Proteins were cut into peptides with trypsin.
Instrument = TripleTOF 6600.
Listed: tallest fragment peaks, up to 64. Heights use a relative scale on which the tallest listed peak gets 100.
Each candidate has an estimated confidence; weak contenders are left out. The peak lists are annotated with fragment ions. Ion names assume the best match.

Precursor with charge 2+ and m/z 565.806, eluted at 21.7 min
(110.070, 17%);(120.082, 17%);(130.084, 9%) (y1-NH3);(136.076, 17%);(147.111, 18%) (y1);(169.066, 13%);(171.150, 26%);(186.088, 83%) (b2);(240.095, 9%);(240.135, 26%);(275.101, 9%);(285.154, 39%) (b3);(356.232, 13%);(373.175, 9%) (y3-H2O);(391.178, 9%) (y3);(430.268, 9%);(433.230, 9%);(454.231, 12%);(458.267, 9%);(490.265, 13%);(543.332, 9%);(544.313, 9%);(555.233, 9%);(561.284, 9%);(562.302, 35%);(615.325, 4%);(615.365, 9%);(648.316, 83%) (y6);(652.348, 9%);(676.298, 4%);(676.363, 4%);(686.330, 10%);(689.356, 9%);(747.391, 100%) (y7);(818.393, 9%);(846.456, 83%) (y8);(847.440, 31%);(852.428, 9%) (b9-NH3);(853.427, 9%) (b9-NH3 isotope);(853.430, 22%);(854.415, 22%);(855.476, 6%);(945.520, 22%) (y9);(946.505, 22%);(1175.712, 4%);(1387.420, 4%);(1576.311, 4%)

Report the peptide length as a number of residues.
The peptide has 11 residues.

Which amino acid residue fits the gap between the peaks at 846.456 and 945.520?
The residue mass of valine (V) is 99.068, which matches the gap of 99.064.

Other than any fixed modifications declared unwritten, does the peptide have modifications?
No.

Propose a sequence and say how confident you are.
ANVVVASVEDK
Conf.: 98%
Could also be: none in contention